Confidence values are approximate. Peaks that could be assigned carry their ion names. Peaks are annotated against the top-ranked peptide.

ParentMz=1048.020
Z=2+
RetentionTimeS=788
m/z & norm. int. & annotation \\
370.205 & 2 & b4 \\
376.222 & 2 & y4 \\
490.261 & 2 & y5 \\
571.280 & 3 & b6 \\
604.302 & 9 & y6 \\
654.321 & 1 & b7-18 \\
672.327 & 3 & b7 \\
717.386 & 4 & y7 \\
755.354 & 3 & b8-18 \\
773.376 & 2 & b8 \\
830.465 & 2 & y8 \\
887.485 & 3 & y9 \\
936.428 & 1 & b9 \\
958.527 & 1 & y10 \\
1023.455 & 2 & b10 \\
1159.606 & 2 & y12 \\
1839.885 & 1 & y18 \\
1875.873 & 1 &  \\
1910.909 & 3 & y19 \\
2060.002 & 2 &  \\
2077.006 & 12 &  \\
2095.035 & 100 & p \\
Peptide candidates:
* IAANSNTTYSNAGLINNTAGK (secure)
Modifications: none
Matched intensity: 90%
Backbone bonds with an ion: 15 of 20
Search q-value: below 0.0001
Source protein: Anaerobic ribonucleoside-triphosphate reductase (Amuc_0862, B2UQG0)
Position in protein: 119-139
Organism: Akkermansia muciniphila
Order not fixed by the main ion series: I1-A2, S5-N6, T18-K21

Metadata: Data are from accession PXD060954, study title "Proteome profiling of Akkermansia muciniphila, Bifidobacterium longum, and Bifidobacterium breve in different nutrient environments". The origin of the sample is Akkermansia muciniphila ATCC BAA-835. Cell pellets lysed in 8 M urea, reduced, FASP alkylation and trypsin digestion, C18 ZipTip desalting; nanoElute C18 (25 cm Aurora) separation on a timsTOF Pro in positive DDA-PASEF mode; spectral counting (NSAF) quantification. The sample: strain: ATCC BAA-835; treatment: monoculture; medium: BHI base medium; material: cell pellet; time: 24 h. Digested with trypsin. The instrument used was timsTOF Pro.